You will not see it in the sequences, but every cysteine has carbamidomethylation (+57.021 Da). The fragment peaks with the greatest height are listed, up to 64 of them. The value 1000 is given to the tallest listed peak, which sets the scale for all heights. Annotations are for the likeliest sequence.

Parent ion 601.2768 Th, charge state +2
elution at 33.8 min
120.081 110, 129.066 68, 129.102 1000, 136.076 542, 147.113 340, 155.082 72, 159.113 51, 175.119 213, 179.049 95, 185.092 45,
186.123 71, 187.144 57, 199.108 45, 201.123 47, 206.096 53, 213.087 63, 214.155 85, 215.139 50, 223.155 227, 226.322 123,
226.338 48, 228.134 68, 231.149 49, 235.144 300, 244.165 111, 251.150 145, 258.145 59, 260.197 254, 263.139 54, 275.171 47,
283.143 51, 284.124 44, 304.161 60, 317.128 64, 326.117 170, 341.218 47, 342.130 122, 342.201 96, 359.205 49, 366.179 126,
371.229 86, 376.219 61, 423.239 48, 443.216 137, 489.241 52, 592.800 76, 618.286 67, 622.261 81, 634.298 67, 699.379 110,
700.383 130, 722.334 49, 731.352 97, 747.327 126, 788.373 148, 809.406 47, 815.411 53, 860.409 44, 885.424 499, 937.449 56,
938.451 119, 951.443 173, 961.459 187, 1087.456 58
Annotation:
mz,ion
885.424,y9
175.119,y1
788.373,y8
443.216,y9++
366.179,y7++
731.352,y7
634.298,y6
317.128,b3
359.205,y3
Rank 1: MGQPGPGSMPSR
Reliability: very strong
Mods: none
Molecular formula: C48H80N16O16S2
Error: +0.9 ppm
Bond coverage: 6 of 11
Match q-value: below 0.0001
Precursor neutral mass: 1200.539 Da
Residues the ladder does not order: M1-Q3, G7-M9, P10-S11
Further peaks fit a co-eluting peptide: QITIEEGEQR [z=2] - y4 489.241, y5 618.286, y6 747.327, y7 860.409, y8 961.459

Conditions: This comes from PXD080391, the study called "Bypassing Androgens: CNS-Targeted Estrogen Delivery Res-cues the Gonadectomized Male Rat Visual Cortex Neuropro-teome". Taxon: Rattus norvegicus. Conditions of this sample: strain: Brown Norway; material: visual cortex; treatment: orchiectomy. enzyme=trypsin. Spectra were acquired on Orbitrap Exploris 480.